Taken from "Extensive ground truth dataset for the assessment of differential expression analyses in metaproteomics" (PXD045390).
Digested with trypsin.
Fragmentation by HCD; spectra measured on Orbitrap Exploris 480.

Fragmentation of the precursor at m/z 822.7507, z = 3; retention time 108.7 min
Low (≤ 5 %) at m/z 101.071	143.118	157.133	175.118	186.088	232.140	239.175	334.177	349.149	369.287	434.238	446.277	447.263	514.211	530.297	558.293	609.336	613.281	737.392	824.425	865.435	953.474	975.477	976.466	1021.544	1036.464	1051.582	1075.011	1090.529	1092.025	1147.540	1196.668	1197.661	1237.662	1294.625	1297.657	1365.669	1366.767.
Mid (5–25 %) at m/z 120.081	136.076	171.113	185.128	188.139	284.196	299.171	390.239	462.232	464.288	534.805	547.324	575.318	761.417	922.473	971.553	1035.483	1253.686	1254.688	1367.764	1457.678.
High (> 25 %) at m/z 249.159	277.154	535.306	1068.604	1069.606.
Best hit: LAVLPDETAVYFGHEYTLSNAR
Confidence: high
Modifications: none; Formula: C112H168N28O35; Calculated monoisotopic mass: 2465.2227 Da; Order not shown by the fragments: L1-A2, P5-V10, Y16-A21
Interpreted peaks: 175.118: y1; 824.425: y7; 953.474: y8; 1090.529: y9; 1147.540: y10; 1294.625: y11; 1457.678: y12; 1035.483: y18^2+; 1092.025: y19^2+; 185.128: b2; 284.196: b3; 157.133: a2; 120.081: Imm-F; 136.076: Imm-Y
Further peaks fit a co-eluting peptide: YIIGQPPLSVETLGR (2+), giving 232.140: y2; 277.154: b2; 390.239: b3; 575.318: b5; 761.417: y7; 971.553: y9; 1068.604: b10; 1196.668: y11; 1253.686: y12; 1366.767: y13